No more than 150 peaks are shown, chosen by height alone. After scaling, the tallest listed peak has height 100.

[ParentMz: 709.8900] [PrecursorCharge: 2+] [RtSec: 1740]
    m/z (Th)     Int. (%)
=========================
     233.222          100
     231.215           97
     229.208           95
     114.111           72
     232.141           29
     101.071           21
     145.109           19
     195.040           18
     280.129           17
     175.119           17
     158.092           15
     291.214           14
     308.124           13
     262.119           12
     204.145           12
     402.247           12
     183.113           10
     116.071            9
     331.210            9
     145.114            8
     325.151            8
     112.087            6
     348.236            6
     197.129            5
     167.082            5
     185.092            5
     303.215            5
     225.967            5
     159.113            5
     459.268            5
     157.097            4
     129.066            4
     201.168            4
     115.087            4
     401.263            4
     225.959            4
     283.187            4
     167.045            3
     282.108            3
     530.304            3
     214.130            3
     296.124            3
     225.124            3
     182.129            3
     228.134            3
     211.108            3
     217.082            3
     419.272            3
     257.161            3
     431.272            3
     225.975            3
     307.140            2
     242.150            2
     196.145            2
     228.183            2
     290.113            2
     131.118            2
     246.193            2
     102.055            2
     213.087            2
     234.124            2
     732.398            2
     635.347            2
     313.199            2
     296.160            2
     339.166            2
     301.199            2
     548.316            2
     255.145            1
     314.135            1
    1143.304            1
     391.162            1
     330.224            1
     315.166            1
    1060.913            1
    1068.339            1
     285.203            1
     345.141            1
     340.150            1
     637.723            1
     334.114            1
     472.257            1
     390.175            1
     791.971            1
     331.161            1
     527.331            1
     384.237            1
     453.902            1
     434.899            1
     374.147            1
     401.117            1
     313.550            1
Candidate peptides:
1) [iTRAQ4plex]-SVQIDPSEQK[iTRAQ4plex] - 90%
Modified residues: an iTRAQ 4-plex tag on the N-terminus and an iTRAQ 4-plex tag on K10
Molecular formula: C55[13C]6H103N15[15N]2O21
Monoisotopic mass: 1417.7656 Da
Protein match: Ankyrin repeat and sterile alpha motif domain-containing protein 1B (Anks1b, Q8BIZ1)
Location: 1222-1231
Stretches of unproven order: I4-D5
Explained peaks:
Q immonium: 101.071
E immonium: 102.055
reporter: 114.111
tag ion: 145.109
a1: 204.145
b1: 232.141
y1: 291.214
a2: 303.215
b2-H2O: 313.199
b2: 331.210
y2-H2O: 401.263
y2-NH3: 402.247
y2: 419.272
a3: 431.272
b3: 459.268
y3-H2O: 530.304
y3: 548.316
y4: 635.347
y5: 732.398

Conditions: The material is from Mus musculus. An enhancer in the IGF2 locus found hypomethylated in neurons of people with major psychosis was deleted in mice to test its role in dopamine function. Striatal synaptosomes from wild-type and Igf2 enhancer knockout mice (two pools of three mice per genotype) were compared by iTRAQ 4-plex quantitative proteomics. Experimental condition: strain: 129S1 background; material: striatal synaptosomes; itraq channels: wild type and Igf2 enhancer knockout striatum pools. Proteolytic enzyme: trypsin. Data were collected on Q Exactive.